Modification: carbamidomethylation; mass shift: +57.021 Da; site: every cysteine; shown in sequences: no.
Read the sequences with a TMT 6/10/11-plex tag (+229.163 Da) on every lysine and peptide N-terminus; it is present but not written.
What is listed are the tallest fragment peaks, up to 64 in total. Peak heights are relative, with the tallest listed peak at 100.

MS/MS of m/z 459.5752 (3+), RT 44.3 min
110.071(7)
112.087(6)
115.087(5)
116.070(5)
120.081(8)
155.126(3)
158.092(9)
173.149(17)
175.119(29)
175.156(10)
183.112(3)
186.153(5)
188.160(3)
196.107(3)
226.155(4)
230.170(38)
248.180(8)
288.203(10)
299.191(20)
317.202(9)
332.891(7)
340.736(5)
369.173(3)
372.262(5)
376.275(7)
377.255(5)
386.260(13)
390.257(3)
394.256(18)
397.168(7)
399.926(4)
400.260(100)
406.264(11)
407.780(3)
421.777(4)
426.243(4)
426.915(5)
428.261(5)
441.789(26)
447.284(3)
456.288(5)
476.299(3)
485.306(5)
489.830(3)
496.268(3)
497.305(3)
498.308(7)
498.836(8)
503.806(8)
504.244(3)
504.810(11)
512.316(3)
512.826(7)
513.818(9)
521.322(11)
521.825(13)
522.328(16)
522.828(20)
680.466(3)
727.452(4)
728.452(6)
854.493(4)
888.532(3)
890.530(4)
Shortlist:
- S[Phospho]PKAS[Phospho]LR - 98%
Modifications: phosphorylation on S1 and phosphorylation on S5
Matched intensity: 25%
Bonds covered: 4 of 6
Protein: Septin-9 (SEPTIN9, Q9UHD8)
Species: Homo sapiens
Neutral mass: 1375.704 Da
Fragment ions:
110.071(7) "none"
112.087(6) "R-NH3 immonium"
115.087(5) "none"
116.070(5) "none"
120.081(8) "none"
155.126(3) "none"
158.092(9) "y(1)-NH3"
173.149(17) "none"
175.119(29) "y(1)"
175.156(10) "none"
183.112(3) "none"
186.153(5) "none"
188.160(3) "none"
196.107(3) "none"
226.155(4) "none"
230.170(38) "tag ion"
248.180(8) "none"
288.203(10) "y(2)"
299.191(20) "none"
317.202(9) "none"
332.891(7) "none"
340.736(5) "none"
369.173(3) "a(1)"
372.262(5) "none"
376.275(7) "none"
377.255(5) "b(3)-H3PO4²⁺"
386.260(13) "none"
390.257(3) "none"
394.256(18) "none"
397.168(7) "b(1)"
399.926(4) "none"
400.260(100) "none"
406.264(11) "none"
407.780(3) "none"
421.777(4) "none"
426.243(4) "b(3)²⁺"
426.915(5) "precursor-H3PO4³⁺"
428.261(5) "y(4)-H3PO4"
441.789(26) "y(6)-H3PO4²⁺"
447.284(3) "none"
456.288(5) "none"
476.299(3) "none"
485.306(5) "none"
489.830(3) "none"
496.268(3) "b(5)-H3PO4²⁺"
497.305(3) "none"
498.308(7) "none"
498.836(8) "none"
503.806(8) "none"
504.244(3) "none"
504.810(11) "none"
512.316(3) "none"
512.826(7) "none"
513.818(9) "none"
521.322(11) "none"
521.825(13) "none"
522.328(16) "none"
522.828(20) "none"
680.466(3) "none"
727.452(4) "none"
728.452(6) "none"
854.493(4) "none"
888.532(3) "none"
890.530(4) "none"

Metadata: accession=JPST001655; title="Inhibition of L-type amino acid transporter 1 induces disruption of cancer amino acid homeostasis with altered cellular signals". The analysed material came from Homo sapiens. The proteins underwent trypsin digestion. Tandem mass spectra were obtained on Q Exactive.